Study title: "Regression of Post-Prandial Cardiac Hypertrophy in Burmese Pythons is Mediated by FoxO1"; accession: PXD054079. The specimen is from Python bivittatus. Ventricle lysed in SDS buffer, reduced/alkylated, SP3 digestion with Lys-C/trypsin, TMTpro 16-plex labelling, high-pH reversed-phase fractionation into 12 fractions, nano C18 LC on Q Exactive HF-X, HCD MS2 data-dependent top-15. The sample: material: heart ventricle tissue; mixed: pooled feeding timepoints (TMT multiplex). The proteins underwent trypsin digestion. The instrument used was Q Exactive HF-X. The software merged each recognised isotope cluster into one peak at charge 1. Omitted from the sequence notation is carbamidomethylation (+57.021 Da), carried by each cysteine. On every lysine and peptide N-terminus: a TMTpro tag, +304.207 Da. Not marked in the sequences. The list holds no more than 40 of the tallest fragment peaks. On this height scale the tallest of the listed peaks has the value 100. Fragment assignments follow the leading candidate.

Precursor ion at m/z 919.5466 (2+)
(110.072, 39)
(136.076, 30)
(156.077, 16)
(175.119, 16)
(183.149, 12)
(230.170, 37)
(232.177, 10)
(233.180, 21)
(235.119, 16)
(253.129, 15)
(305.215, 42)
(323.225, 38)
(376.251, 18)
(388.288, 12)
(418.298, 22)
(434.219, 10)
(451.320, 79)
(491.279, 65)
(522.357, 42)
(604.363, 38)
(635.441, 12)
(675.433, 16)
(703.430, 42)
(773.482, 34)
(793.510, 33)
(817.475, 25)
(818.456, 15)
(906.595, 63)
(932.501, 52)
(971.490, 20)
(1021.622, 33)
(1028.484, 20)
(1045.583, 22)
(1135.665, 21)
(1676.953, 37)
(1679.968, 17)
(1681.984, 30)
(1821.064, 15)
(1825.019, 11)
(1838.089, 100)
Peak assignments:
- intact tag, 305.215
- b1+, 376.251
- y1+, 451.320
- b2+, 491.279
- y2+, 522.357
- b3+, 604.363
- y3+, 635.441
- a4+, 675.433
- b4+, 703.430
- y5+, 793.510
- b5+, 817.475
- y6+, 906.595
- b6+, 932.501
- y7+, 1021.622
- b7+, 1045.583
- y8+, 1135.665
- prec+, 1838.089
Best candidate: ADLVNN[+0.9840]LGTIAK
Match confidence: 99%
Close rivals: n/a
Modified residues: deamidation on N6
Molecular formula: C69[13C]14H142N16[15N]4O25
Monoisotopic mass: 1837.0806 Da
Explained intensity: 59%
Cleavages seen: 10 of 11
Observed mass: 1837.079 Da
Order taken from the database: G8-T9